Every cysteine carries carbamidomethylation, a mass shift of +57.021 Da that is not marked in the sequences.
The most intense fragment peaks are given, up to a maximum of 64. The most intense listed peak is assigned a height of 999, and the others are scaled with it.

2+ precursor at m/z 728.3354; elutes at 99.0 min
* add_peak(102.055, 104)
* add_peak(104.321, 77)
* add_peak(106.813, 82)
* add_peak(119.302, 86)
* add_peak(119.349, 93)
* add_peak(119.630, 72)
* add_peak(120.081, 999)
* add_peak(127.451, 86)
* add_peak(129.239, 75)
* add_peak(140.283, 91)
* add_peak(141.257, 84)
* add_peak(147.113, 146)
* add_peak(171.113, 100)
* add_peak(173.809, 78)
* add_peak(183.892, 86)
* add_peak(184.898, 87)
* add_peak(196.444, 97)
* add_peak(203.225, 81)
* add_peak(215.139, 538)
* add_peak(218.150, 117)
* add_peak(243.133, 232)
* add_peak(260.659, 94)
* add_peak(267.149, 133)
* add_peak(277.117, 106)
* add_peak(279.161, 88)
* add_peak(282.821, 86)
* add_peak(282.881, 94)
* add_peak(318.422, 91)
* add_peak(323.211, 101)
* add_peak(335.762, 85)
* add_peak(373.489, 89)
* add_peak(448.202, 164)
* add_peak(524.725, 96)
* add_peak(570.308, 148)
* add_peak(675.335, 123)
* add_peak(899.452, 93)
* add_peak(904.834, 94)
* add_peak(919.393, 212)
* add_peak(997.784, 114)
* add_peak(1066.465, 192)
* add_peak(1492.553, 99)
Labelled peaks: a1 = 102.055 | imm. F = 120.081 | y1 = 147.113 | a2 = 215.139 | y2 = 218.150 | b2 = 243.133 | int(FE) = 277.117 | y4 = 448.202 | y9-18(2+) = 524.725 | y6 = 675.335 | y8 = 919.393 | y9 = 1066.465
Peptide: ELFFEDNIDDAK
Chance of being right: 99%
Modifications: none
Theoretical neutral mass: 1454.6565 Da
Error: -0.2 ppm
Bonds covered: 7 of 11
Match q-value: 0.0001
Source protein: poly(A)-specific ribonuclease (CNOT8, A0A671TTC9)
Species: Sparus aurata
Stretches of unproven order: E1-L2, E5-D6, N7-I8

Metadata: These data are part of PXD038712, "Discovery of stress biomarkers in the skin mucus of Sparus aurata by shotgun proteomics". The sample under study is from Sparus aurata. Experimental condition: material: skin mucus; treatment: hypoxia. Proteins were cut into peptides with trypsin. Recorded on Q Exactive.